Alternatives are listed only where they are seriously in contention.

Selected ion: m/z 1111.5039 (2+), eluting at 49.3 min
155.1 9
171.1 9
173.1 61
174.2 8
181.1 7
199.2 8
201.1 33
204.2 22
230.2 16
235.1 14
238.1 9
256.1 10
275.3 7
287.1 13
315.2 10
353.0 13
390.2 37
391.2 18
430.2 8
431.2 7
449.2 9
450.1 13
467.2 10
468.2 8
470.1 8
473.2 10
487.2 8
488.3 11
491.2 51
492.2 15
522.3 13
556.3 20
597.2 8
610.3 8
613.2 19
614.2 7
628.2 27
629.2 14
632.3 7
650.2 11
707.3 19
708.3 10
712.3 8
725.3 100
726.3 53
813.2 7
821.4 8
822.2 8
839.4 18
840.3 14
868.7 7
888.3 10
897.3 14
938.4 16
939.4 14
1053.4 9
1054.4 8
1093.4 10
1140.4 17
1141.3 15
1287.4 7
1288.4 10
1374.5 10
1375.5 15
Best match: TVNDGPTYSFSDVNPHTGEGK
P(correct): 99%
Precursor mass error: +0.4 ppm
Share of listed intensity explained: 61%
Backbone bonds with an ion: 14 of 20
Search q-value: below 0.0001
Peak assignments:
ion	m/z
a2	173.1
b2	201.1
y2	204.2
a3	287.1
b3	315.2
y4	390.2
b4	430.2
b5-NH3	470.1
y5-H2O	473.2
b5	487.2
y5	491.2
y5 isotope	492.2
a6	556.3
y6-H2O	610.3
y6	628.2
y6 isotope	629.2
y7-H2O	707.3
y7	725.3
y7 isotope	726.3
y8-H2O	821.4
y8	839.4
y9	938.4
y10	1053.4
y11	1140.4
y11 isotope	1141.3
y13	1374.5

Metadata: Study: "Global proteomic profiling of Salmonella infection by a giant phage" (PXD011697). Organism of origin: Salmonella phage SPN3US. The sample: material: cells; medium: M9CA medium with glucose. The sample was digested using trypsin. Recorded on Orbitrap Fusion Lumos. Low-resolution MS/MS; allow 0.5 m/z on fragment masses.